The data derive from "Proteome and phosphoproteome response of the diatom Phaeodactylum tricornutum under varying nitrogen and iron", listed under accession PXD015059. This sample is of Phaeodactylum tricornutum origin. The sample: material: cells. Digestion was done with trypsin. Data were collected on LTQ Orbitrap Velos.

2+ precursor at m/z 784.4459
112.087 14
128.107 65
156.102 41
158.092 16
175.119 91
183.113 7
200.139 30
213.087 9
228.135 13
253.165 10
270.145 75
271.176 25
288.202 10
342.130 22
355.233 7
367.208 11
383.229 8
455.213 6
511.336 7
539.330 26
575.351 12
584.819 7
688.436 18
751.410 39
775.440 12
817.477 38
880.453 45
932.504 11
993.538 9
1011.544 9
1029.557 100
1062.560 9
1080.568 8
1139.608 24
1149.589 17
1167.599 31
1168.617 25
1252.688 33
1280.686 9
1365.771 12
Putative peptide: [Acetyl]-INIRPDEISSIIR 99%
Modified residues: acetylation on the N-terminus; Formula: C68H118N20O22; Theoretical neutral mass: 1566.8730 Da; Mass error: +2.7 ppm; Bond coverage: 12 of 12; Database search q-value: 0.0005; Protein's organism: Phaeodactylum tricornutum; Precursor neutral mass: 1566.877 Da
Peak assignments: [(175.119, "y1 +R"), (288.202, "y2 +I"), (575.351, "y5 +SSI"), (688.436, "y6 +I"), (817.477, "y7 +E"), (932.504, "y8 +D"), (1029.557, "y9 +P"), (156.102, "b1 +[Acetyl]-I"), (270.145, "b2 +N"), (383.229, "b3 +I"), (539.330, "b4 +R"), (751.410, "b6 +PD"), (880.453, "b7 +E"), (993.538, "b8 +I"), (1080.568, "b9 +S"), (1167.599, "b10 +S"), (1280.686, "b11 +I"), (158.092, "y1-NH3"), (271.176, "y2-NH3"), (1011.544, "y9-H2O"), (584.819, "y10-NH3^2+"), (1062.560, "b9-H2O"), (1149.589, "b10-H2O"), (128.107, "a1"), (355.233, "a3"), (511.336, "a4"), (1139.608, "a10"), (1252.688, "a11"), (775.440, "parent-H2O^2+"), (200.139, "int(NI-CO)"), (213.087, "int(PD)"), (228.135, "int(NI)"), (342.130, "int(PDE)"), (455.213, "int(PDEI)"), (112.087, "imm. R-NH3")]